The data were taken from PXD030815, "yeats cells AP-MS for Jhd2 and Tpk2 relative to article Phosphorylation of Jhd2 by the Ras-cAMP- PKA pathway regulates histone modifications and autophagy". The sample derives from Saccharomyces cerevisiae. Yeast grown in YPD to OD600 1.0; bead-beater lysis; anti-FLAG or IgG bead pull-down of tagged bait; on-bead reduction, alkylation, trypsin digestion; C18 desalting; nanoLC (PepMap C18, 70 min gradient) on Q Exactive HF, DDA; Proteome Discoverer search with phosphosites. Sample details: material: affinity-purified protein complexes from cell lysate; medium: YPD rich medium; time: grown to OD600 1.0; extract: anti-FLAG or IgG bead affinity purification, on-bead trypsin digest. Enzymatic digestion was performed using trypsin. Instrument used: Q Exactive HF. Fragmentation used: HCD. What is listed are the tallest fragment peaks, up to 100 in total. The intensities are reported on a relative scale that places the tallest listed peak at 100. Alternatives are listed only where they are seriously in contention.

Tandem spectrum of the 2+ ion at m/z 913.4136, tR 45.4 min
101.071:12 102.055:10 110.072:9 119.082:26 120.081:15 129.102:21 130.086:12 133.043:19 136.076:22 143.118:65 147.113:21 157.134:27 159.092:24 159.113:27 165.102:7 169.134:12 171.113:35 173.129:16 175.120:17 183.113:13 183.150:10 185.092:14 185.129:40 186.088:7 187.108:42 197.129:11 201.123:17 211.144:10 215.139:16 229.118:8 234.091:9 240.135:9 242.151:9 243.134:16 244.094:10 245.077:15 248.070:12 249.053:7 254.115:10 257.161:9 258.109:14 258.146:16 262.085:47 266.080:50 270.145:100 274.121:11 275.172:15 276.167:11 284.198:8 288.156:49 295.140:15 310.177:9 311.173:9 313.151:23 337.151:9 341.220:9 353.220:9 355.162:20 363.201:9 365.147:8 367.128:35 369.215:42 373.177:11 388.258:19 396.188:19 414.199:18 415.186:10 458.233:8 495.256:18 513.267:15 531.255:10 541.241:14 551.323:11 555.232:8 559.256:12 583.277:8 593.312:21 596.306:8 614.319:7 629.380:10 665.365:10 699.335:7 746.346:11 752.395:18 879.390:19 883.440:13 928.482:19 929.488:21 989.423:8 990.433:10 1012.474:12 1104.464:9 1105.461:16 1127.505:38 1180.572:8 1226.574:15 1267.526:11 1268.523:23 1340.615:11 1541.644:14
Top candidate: GIEDANVDEMSNYLQK
Match confidence: very strong
Elemental formula: C76H120N20O30S; Theoretical neutral mass: 1824.8200 Da; Precursor mass error: -4.0 ppm; Matched intensity: 24%; Protein's organism: Saccharomyces cerevisiae; Residues whose order the peaks leave open: G1-I2, E3-D4
Ions assigned: 143.12 is a2, 1127.51 is y9, 171.11 is b2, 136.08 is imm Y, 129.10 is y1-H2O, 147.11 is y1, 388.26 is y3, 752.40 is y6, 258.15 is y2-NH3, 1226.57 is y10, 275.17 is y2, 883.44 is y7, 1012.47 is y8, 130.09 is y1-NH3, 101.07 is imm Q, 551.32 is y4, 1340.62 is y11, 415.19 is b4, 102.06 is imm E, 665.37 is y5, 257.16 is y2-H2O, 365.15 is SNY internal, 699.34 is b7